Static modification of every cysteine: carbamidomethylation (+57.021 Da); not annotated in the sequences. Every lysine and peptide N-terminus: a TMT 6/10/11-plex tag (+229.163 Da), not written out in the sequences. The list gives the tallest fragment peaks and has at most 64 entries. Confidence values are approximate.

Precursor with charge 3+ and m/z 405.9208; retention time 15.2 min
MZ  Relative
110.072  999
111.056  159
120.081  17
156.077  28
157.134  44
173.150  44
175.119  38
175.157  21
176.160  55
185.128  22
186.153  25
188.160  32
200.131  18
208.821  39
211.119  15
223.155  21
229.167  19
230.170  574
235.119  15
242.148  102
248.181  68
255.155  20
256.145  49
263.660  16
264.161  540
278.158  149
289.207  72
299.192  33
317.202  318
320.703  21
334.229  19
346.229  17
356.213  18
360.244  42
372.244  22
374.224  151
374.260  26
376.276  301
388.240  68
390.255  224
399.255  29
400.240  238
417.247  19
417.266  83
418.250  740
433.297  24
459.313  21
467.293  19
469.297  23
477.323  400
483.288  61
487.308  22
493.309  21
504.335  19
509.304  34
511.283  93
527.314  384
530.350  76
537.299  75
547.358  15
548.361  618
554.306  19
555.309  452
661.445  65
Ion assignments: 376.276 y1 +K, 477.323 y2 +T, 548.361 y3 +A, 661.445 y4 +I, 317.202 b1 +S, 418.250 b2 +T, 555.309 b3 +H, 278.158 b3^2, 459.313 y2-H2O, 530.350 y3-H2O, 537.299 b3-H2O, 289.207 a1, 390.255 a2, 527.314 a3, 157.134 internal-IA-CO, 185.128 internal-IA, 110.072 Imm-H, 230.170 whole tag
Hits: {"STHIATK": "high"}
Modified residues: only the fixed ones; Molecular formula: C48[13C]8H96N12[15N]2O15; Calculated mass: 1214.7389 Da; Matched intensity: 69%; Bonds covered: 6 of 6; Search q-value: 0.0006; From protein: 12S rRNA N(4)-cytidine methyltransferase METTL15 (METTL15, A6NJ78); Residues: 277-283; Taxon: Homo sapiens; Neutral mass: 1214.741 Da; Order taken from the database: none

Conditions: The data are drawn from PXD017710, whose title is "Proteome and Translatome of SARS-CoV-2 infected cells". Origin (species): Homo sapiens. Recorded for this sample: run type: fraction series; material: cells; fraction: 8. The enzyme used for digestion was trypsin. The instrument in this experiment was Q Exactive HF; ions were fragmented by HCD.